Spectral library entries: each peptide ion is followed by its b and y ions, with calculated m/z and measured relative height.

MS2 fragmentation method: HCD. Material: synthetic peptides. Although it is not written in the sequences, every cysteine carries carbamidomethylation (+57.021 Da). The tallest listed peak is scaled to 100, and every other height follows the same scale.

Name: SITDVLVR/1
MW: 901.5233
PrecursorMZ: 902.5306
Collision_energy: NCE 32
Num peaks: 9
175.119 46 y1
201.123 10 b2
274.187 7 y2
387.271 7 y3
417.198 27 b4
486.340 100 y4
516.266 19 b5
601.367 12 y5
629.350 6 b6

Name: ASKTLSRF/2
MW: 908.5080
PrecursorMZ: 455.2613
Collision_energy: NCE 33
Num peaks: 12
159.076 7 b2
166.086 9 y1
287.171 2 b3
372.722 2 b7^2+
376.227 15 y6^2+
388.219 3 b4
409.219 12 y3
419.743 9 y7^2+
522.303 35 y4
623.351 100 y5
751.446 18 y6
838.478 4 y7

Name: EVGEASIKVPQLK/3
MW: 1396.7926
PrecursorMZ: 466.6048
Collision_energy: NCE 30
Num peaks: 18
147.113 9 y1
229.118 2 b2
243.158 2 y4^2+
260.197 9 y2
356.739 5 y6^2+
388.255 1 y3
413.281 4 y7^2+
456.797 14 y8^2+
485.308 45 y4
492.316 40 y9^2+
556.837 8 y10^2+
584.377 17 y5
585.348 100 y11^2+
634.882 3 y12^2+
712.472 21 y6
825.556 5 y7
912.588 6 y8
983.625 4 y9

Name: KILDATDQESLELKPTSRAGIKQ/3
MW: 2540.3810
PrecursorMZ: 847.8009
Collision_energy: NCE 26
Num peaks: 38
147.076 11 y1
242.186 23 b2
275.171 6 y2
355.270 11 b3
470.297 17 b4
479.277 9 y9^2+
507.759 2 b9^2+
541.334 6 b5
543.325 9 y10^2+
551.275 4 b10^2+
599.867 11 y11^2+
607.817 2 b11^2+
642.382 4 b6
664.388 2 y12^2+
672.338 6 b12^2+
757.409 6 b7
764.446 9 y14^2+
828.968 2 y15^2+
841.454 4 b15^2+
885.468 2 b8
892.997 13 y16^2+
950.510 11 y17^2+
957.548 100 y9
1001.034 19 y18^2+
1014.510 6 b9
1036.553 32 y19^2+
1077.574 6 b20^2+
1085.643 11 y10
1094.066 43 y20^2+
1101.542 4 b10
1134.116 6 b21^2+
1150.608 81 y21^2+
1198.163 6 b22^2+
1207.150 23 y22^2+
1214.626 4 b11
1327.769 2 y12
1343.669 11 b12
1456.753 6 b13

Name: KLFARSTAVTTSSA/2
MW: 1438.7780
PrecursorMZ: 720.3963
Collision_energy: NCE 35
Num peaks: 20
177.087 88 y2
242.186 14 b2
264.119 39 y3
365.167 8 y4
389.255 8 b3
438.259 35 b8^2+
466.214 9 y5
487.793 50 b9^2+
538.317 25 b10^2+
588.840 16 b11^2+
616.393 14 b5
632.356 5 b12^2+
804.473 12 b7
875.510 66 b8
974.578 100 b9
1051.538 9 y11
1075.626 34 b10
1176.674 15 b11
1198.606 29 y12
1311.690 16 y13

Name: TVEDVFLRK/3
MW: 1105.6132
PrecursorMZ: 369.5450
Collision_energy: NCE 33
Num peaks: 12
147.113 19 y1
201.123 33 b2
282.187 15 y4^2+
303.214 17 y2
331.721 7 y5^2+
416.298 49 y3
445.193 4 b4
453.756 5 y7^2+
563.366 100 y4
662.435 35 y5
777.462 37 y6
906.504 13 y7

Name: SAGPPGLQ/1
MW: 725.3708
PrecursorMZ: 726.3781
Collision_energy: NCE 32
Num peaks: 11
147.076 3 y1
159.076 1 b2
216.098 5 b3
260.160 4 y2
313.151 7 b4
410.203 5 b5
414.235 36 y4
467.225 7 b6
511.287 100 y5
568.309 38 y6
580.309 24 b7

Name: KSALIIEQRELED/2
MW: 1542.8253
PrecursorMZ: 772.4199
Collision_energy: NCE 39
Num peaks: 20
134.045 6 y1
216.134 25 b2
263.087 4 y2
287.171 23 b3
400.255 36 b4
513.340 17 b5
520.317 2 b9^2+
584.838 4 b10^2+
626.424 4 b6
629.338 2 y10^2+
661.315 17 y5
789.374 60 y6
883.525 4 b8
918.416 47 y7
1031.500 100 y8
1144.584 70 y9
1168.668 2 b10
1257.668 23 y10
1328.706 17 y11
1415.738 9 y12